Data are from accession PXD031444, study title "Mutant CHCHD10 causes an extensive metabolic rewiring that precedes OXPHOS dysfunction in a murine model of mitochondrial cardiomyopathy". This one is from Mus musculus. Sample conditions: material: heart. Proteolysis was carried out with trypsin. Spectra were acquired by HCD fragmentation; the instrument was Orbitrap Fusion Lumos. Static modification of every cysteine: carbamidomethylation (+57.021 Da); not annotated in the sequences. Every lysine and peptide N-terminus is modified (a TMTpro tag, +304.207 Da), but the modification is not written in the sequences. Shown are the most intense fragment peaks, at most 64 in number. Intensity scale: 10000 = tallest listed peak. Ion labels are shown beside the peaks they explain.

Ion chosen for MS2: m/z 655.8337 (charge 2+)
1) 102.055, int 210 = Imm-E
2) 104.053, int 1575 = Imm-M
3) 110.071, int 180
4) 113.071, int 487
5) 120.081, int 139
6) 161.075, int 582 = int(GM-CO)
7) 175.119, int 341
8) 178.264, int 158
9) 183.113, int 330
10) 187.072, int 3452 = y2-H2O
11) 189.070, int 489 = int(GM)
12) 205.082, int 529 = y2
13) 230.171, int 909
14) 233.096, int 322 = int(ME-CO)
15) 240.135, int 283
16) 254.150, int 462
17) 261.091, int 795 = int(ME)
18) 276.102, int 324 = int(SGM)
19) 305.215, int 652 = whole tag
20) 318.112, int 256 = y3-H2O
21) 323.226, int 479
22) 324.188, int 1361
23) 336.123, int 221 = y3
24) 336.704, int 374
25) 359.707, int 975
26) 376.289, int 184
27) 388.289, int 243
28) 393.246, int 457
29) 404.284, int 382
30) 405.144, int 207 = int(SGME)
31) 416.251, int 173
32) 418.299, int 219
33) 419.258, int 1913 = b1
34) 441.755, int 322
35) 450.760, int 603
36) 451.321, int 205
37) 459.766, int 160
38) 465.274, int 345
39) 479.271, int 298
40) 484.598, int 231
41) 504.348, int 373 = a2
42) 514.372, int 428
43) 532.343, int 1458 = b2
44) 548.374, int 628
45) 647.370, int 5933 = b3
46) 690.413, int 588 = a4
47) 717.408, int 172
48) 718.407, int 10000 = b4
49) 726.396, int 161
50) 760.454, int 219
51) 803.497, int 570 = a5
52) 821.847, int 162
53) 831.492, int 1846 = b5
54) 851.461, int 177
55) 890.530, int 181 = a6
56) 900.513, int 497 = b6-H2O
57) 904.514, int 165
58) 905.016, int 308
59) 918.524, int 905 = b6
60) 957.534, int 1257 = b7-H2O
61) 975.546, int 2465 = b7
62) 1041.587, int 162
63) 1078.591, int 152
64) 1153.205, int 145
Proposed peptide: NIDALSGMEG [0.99]
Formula: C48[13C]7H92N12[15N]2O20S
Theoretical neutral mass: 1309.6509 Da
Precursor error: +1.5 ppm
Matched intensity: 74%
Bonds covered: 8 of 9
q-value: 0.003
Protein match: Troponin I, cardiac muscle (Tnni3, P48787)
Position in protein: 195-204
Organism: Mus musculus
Peptide ends: one end was not made by the enzyme
Stretches of unproven order: E9-G10